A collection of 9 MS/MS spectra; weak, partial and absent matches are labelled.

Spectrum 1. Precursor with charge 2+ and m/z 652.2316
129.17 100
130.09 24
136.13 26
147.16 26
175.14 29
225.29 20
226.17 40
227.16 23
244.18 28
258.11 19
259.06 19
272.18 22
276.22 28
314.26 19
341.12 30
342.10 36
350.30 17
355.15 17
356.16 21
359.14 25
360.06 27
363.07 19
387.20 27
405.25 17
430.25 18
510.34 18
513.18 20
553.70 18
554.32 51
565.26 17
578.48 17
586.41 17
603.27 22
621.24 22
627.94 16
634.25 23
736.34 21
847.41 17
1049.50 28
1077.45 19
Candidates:
- GVS[Phospho]DEDTDEEK	0.90
- GVSDEDT[Phospho]DEEK	0.05
Order not fixed by the main ion series: G1-E5, T7-D8
Fragment assignments, assuming the first: 129.17 = a2 | 147.16 = y1 | 226.17 = b3-98 | 258.11 = y2-18 | 259.06 = y2-17 | 276.22 = y2 | 341.12 = b4-98 | 387.20 = y3-18 | 405.25 = y3 | 621.24 = y5 | 736.34 = y6 | 847.41 = y7-18 | 1049.50 = y9-98

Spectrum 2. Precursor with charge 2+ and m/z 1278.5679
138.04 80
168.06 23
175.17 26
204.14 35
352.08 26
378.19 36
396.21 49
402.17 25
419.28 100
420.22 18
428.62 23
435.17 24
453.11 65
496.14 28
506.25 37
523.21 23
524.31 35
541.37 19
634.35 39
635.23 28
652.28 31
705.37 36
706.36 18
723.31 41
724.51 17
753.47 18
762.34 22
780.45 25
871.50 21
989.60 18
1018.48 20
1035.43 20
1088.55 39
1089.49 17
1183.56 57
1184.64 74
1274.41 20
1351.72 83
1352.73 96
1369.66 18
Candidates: no peptide assigned

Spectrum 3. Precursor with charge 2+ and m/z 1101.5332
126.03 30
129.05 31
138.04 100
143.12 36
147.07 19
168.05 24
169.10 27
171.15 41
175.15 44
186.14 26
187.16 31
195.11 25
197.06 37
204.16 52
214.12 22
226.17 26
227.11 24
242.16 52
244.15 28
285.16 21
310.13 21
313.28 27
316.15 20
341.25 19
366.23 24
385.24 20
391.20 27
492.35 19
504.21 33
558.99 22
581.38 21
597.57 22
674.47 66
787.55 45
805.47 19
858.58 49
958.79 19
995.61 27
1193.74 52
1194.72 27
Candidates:
- AVAAAGGGEGTS[Phospho]PTHALGILTDR	0.90
- AVAAAGGGEGT[Phospho]SPTHALGILTDR	0.05
Order not fixed by the main ion series: A1-V2, A5-S12, P13-T14, G18-I19, T21-D22
Fragment assignments, assuming the first: 143.12 = a2 | 171.15 = b2 | 175.15 = y1 | 214.12 = a3 | 242.16 = b3 | 285.16 = a4 | 313.28 = b4 | 366.23 = b5-18 | 391.20 = y3 | 504.21 = y4 | 597.57 = y11^2+ | 674.47 = y6 | 787.55 = y7 | 858.58 = y8 | 995.61 = y9 | 1193.74 = y11 | 1194.72 = y11 isotope

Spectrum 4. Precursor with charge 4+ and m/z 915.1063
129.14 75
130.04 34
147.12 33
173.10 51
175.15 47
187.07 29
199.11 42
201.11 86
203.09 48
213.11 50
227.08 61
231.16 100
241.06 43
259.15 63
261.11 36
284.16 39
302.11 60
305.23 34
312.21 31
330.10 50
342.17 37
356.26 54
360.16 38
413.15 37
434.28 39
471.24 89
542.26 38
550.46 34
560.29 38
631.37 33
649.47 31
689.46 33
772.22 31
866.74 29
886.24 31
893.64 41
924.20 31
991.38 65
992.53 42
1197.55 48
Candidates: not identified

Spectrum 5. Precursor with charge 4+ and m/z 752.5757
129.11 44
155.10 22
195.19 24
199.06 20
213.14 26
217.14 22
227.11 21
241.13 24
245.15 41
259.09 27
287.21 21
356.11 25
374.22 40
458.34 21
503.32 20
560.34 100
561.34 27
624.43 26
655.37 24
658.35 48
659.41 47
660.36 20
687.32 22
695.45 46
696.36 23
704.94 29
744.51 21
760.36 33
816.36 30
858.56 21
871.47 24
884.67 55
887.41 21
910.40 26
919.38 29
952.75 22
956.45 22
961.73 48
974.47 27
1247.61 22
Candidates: unassigned

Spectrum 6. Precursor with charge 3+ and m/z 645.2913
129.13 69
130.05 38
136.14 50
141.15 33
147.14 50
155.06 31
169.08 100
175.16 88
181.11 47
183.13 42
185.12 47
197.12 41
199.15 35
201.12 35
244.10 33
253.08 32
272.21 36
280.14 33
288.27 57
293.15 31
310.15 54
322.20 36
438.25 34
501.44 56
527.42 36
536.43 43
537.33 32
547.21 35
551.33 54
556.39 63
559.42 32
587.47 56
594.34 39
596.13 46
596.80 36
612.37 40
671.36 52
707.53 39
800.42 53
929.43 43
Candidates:
- T[Phospho]PVKPSSVEEEDSFFR	0.45
- TPVKPSS[Phospho]VEEEDSFFR	0.25
- TPVKPS[Phospho]SVEEEDSFFR	0.25
Fragment assignments, assuming the first: 175.16 = y1 | 181.11 = b2-98 | 322.20 = y2 | 556.39 = y4 | 612.37 = precursor-98^3+ | 671.36 = y5 | 800.42 = y6 | 929.43 = y7

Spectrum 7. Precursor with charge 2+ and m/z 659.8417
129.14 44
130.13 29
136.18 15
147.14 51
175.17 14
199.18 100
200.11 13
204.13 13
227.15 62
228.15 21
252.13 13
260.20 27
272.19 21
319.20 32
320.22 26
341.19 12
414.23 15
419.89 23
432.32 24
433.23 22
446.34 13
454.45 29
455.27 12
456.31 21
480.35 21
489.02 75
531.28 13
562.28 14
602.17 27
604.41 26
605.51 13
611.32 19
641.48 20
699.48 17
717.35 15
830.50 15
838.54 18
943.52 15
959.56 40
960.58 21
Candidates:
- LLSS[Phospho]PHSASVLK	0.95
- LLS[Phospho]SPHSASVLK	0.05
Order not fixed by the main ion series: S3-S4, P5-H6, S7-A8, S9-V10
Fragment assignments, assuming the first: 129.14 = y1-18 | 147.14 = y1 | 199.18 = a2 | 227.15 = b2 | 260.20 = y2 | 341.19 = y3-18 | 419.89 = y8^2+ | 446.34 = y4 | 454.45 = y9-98^2+ | 480.35 = b5-98 | 604.41 = y6 | 605.51 = y6 isotope | 838.54 = y8

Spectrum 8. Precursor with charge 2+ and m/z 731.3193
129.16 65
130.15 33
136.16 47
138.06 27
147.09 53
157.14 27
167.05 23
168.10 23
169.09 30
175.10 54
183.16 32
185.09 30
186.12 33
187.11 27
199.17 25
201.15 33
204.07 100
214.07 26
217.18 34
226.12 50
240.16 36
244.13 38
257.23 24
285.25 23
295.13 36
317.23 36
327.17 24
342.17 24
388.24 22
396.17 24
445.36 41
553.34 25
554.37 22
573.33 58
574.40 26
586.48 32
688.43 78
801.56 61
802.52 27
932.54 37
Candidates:
- SSS[Phospho]STMLDGAGALGK	0.60
- SS[Phospho]SSTMLDGAGALGK	0.20
- SSSS[Phospho]TMLDGAGALGK	0.10
Fragment assignments, assuming the first: 129.16 = y1-18 | 147.09 = a2 or y1 | 157.14 = b2-18 | 175.10 = b2 | 186.12 = y2-18 | 204.07 = y2 | 244.13 = b3-98 | 317.23 = y3 | 342.17 = b3 | 388.24 = y4 | 445.36 = y5 | 573.33 = y7 | 574.40 = y7 isotope | 688.43 = y8 | 801.56 = y9 | 802.52 = y9 isotope | 932.54 = y10

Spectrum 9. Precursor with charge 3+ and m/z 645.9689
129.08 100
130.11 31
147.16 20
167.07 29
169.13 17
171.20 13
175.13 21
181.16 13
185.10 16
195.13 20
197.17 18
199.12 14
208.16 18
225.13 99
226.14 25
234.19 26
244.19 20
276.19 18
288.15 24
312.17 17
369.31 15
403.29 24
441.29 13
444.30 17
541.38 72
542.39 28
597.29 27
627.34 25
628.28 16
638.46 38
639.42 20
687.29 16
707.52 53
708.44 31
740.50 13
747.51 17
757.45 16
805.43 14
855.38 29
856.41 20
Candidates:
- SHSEEGLDFKPS[Phospho]PPLSK with an M+1 precursor	0.99
Order not fixed by the main ion series: S1-H2, E5-G6, F9-K10, P11-S12, P14-L15
Fragment assignments: 129.08 = y1-18 | 147.16 = y1 | 197.17 = a2 | 225.13 = b2 | 234.19 = y2 | 312.17 = b3 | 403.29 = y7^2+ | 441.29 = b4 | 444.30 = y4 | 541.38 = y5 | 542.39 = y5 isotope | 597.29 = b16^3+ | 627.34 = b6 | 707.52 = y7-98 | 740.50 = b7 | 805.43 = y7 | 855.38 = b8 | 856.41 = b8 isotope

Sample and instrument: Sample: Mus musculus. Mass spectrometer: Orbitrap Fusion Lumos. Fragment tolerance: 0.5 m/z.